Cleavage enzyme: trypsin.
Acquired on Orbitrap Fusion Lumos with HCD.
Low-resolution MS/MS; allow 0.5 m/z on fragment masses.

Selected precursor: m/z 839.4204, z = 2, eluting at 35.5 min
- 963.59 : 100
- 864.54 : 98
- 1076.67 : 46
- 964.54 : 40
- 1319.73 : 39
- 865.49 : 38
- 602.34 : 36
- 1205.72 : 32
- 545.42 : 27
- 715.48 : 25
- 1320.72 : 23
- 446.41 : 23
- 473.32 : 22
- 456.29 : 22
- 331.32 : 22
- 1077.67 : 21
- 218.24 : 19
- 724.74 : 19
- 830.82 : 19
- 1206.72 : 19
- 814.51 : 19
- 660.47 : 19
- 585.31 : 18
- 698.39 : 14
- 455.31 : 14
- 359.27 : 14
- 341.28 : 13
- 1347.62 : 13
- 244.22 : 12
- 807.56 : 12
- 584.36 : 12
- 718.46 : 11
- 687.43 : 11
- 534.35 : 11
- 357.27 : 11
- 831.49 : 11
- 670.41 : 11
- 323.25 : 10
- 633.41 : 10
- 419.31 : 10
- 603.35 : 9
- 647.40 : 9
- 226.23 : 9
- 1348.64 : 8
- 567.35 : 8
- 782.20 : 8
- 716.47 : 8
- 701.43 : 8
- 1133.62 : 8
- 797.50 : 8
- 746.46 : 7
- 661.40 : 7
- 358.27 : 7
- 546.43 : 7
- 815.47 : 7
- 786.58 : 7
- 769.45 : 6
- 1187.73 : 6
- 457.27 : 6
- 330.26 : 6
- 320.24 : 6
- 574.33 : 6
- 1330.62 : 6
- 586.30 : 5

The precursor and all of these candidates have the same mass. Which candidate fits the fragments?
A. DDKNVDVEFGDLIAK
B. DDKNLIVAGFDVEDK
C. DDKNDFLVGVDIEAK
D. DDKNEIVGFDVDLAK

DDKNEIVGFDVDLAK, option D. Series b and y, matched ions: 14 for A, 10 for B, 11 for C and 21 for D.

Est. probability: 99%
Peak labels: 963.59: y9; 864.54: y8; 1076.67: y10; 964.54: y9 M+1; 1319.73: y12; 865.49: y8 M+1; 602.34: b5; 1205.72: y11; 545.42: y5; 715.48: b6; 1320.72: y12 M+1; 446.41: y4; 473.32: b4; 456.29: b4-NH3; 331.32: y3; 1077.67: y10 M+1; 218.24: y2; 724.74: y13(2+); 830.82: p-H2O(2+); 1206.72: y11 M+1; 814.51: b7; 660.47: y6; 585.31: b5-NH3; 698.39: b6-NH3; 455.31: b4-H2O; 359.27: b3; 341.28: b3-H2O; 1347.62: b12; 807.56: y7; 584.36: b5-H2O; 687.43: a6; 603.35: b5 M+1; 1348.64: b12 M+1; 567.35: b10(2+); 782.20: y14(2+); 716.47: b6 M+1; 1133.62: b10; 797.50: b7-NH3; 661.40: y6 M+1; 546.43: y5 M+1; 815.47: b7 M+1; 786.58: a7; 1187.73: y11-H2O; 457.27: b4-NH3 M+1; 574.33: a5; 1330.62: b12-NH3; 586.30: b5-NH3 M+1